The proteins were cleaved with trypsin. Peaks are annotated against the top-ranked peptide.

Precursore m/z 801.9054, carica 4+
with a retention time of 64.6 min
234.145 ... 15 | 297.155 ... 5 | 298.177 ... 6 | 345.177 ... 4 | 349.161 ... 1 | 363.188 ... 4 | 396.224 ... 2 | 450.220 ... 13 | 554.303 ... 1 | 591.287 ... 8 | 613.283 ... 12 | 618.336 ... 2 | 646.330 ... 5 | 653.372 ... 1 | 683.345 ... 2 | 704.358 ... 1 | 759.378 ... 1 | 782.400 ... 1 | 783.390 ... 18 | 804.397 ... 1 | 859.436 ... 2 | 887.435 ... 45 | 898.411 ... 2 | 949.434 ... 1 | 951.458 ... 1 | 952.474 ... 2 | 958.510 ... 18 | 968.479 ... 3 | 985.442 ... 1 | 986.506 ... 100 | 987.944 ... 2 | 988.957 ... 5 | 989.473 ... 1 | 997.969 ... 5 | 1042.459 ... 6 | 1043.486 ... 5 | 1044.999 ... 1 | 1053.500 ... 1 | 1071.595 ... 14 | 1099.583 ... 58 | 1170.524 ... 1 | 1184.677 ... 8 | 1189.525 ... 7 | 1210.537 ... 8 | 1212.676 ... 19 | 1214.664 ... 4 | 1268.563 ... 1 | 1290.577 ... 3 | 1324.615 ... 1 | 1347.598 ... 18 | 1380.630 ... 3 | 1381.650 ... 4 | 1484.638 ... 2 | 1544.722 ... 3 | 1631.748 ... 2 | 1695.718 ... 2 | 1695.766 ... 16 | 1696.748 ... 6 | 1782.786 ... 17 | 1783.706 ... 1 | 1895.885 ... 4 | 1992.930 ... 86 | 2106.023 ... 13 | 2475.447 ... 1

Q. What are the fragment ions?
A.
234.145	y2 +SK
363.188	y3 +E
450.220	y4 +S
613.283	y5 +Y
783.390	y7 +GL
898.411	y8 +D
985.442	y9 +S
1042.459	y10 +G
1189.525	y11 +F
1290.577	y12 +T
1347.598	y13 +G
1484.638	y14 +H
1695.766	y16 +PN
1782.786	y17 +S
1895.885	y18 +L
1992.930	y19 +P
2106.023	y20 +L
1053.500	y20++
591.287	b5
759.378	b7 +PA
887.435	b8 +Q
986.506	b9 +V
1099.583	b10 +I
1212.676	b11 +L
345.177	y3-H2O
987.944	y19-H2O++
1044.999	y20-NH3++
968.479	b9-H2O
859.436	a8
958.510	a9
1071.595	a10
1184.677	a11
297.155	PAQ internal
298.177	PLS internal
349.161	PNH internal
396.224	PAQV internal
646.330	PLSPNH internal

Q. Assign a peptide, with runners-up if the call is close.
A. GFETRPAQVILPLSPNHGTFGSDGLYSESK (prob. 99%)

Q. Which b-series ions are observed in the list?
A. b5, b7, b8, b9, b10 and b11.